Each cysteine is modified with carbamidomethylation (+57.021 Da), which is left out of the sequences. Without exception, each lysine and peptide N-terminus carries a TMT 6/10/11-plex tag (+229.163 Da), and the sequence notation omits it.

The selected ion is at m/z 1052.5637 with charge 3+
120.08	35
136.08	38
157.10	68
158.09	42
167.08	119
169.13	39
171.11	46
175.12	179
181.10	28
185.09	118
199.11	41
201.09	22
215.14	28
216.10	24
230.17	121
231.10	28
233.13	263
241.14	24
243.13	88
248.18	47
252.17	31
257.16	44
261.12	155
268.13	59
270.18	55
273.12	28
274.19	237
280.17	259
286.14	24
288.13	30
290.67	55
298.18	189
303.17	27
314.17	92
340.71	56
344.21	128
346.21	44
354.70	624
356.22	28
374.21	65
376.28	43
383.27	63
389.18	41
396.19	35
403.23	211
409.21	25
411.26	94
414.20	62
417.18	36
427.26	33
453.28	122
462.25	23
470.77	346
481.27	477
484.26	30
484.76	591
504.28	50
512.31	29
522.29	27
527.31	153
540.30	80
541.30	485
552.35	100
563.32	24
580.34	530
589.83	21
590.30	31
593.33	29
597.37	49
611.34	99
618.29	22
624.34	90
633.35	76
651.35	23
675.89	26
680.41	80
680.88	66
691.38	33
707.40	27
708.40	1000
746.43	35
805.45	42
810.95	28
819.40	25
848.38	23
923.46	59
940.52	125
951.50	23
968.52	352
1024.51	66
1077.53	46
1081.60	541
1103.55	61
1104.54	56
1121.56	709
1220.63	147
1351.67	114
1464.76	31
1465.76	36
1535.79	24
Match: NHVQPYIPSILEALMVPTSQGFTEVR [99%]
Modifications: only the fixed ones
Monoisotopic mass: 3154.6688 Da
Precursor error: +0.2 ppm
Cleavages seen: 22 of 25
Source protein: Protein Niban 2 (Niban2, B4F7E8)
Location: 337-362
Precursor neutral mass: 3154.669 Da
Order not shown by the fragments: S19-G21
Fragment assignments:
immonium F: 120.08
immonium Y: 136.08
PS-CO internal: 157.10
y1-NH3+: 158.09
PS-H2O internal: 167.08
PT-CO internal: 171.11
y1+: 175.12
PT-H2O internal: 181.10
PS internal: 185.09
PT internal: 199.11
EA internal: 201.09
LE-CO internal: 215.14
SQ internal: 216.10
intact tag: 230.17
TE internal: 231.10
PY-CO internal: 233.13
b2++: 241.14
LE internal: 243.13
y2-NH3+: 257.16
PY internal: 261.12
PTS-H2O internal: 268.13
SQG internal: 273.12
y2+: 274.19
IPS-H2O internal: 280.17
PTS internal: 286.14
b3++: 290.67
IPS internal: 298.18
LEA internal: 314.17
b1+: 344.21
b4++: 354.70
ILE internal: 356.22
PYI internal: 374.21
QPY internal: 389.18
y3+: 403.23
IPSI internal: 411.26
PTSQ internal: 414.20
ILEA internal: 427.26
a2+: 453.28
b2+: 481.27
b6++: 484.76
y4+: 504.28
PSILE internal: 540.30
b7++: 541.30
a3+: 552.35
b3-NH3+: 563.32
b3+: 580.34
b8++: 589.83
PSILEA internal: 611.34
PTSQGF internal: 618.29
b9-H2O++: 624.34
b9++: 633.35
y5+: 651.35
a4+: 680.41
b10-H2O++: 680.88
b4-NH3+: 691.38
b4+: 708.40
b11++: 746.43
b5+: 805.45
b12++: 810.95
y7-NH3+: 819.40
y8+: 923.46
a6+: 940.52
b6-NH3+: 951.50
b6+: 968.52
y9+: 1024.51
b7+: 1081.60
y10-H2O+: 1103.55
y10-NH3+: 1104.54
y10+: 1121.56
y11+: 1220.63
y12+: 1351.67
y13+: 1464.76
y13+ iso1: 1465.76
y14+: 1535.79

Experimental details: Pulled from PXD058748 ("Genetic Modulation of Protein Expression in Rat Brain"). Sample origin: Rattus norvegicus. Sample conditions: material: whole brain. The enzyme used for digestion was trypsin. Acquired on Orbitrap Fusion with HCD.